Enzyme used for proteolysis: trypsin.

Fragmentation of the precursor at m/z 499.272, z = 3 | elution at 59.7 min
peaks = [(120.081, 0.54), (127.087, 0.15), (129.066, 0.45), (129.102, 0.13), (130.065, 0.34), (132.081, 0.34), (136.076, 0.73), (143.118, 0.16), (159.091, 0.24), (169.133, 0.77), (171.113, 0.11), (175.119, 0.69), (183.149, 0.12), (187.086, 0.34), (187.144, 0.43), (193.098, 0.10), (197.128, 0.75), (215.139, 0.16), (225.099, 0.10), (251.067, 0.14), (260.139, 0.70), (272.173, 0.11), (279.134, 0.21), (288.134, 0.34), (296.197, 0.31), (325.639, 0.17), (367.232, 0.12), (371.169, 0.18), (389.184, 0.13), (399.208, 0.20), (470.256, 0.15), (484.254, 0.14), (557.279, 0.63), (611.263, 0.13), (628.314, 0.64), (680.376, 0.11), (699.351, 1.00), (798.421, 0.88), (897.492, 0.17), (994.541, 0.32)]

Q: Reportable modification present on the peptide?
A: None.

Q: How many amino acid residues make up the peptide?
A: It contains 14 residues.

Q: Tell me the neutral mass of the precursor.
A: (m/z − 1.00728) × 3 = 1494.794 Da.

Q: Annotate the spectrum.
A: 175.119 -> y1 +R, 399.208 -> y3 +SH, 557.279 -> y5 +SA, 628.314 -> y6 +A, 699.351 -> y7 +A, 798.421 -> y8 +V, 897.492 -> y9 +V, 994.541 -> y10 +P, 288.134 -> b2 +TW, 389.184 -> b3 +T, 371.169 -> b3-H2O, 484.254 -> b4-H2O, 680.376 -> b6-H2O, 260.139 -> a2, 143.118 -> internal VA-CO, 169.133 -> internal PV-CO, 171.113 -> internal VA, 187.144 -> internal TL-CO, 197.128 -> internal PV, 215.139 -> internal TL, 225.099 -> internal SH, 296.197 -> internal PVV, 367.232 -> internal PVVA, 159.091 -> imm W

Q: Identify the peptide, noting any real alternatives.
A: {"TWTLPVVAASASHR": "very strong"}

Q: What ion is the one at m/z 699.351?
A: The peak at m/z 699.351 is y7: the last 7 residues (AASASHR), charge 1+.

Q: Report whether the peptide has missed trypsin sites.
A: There are none.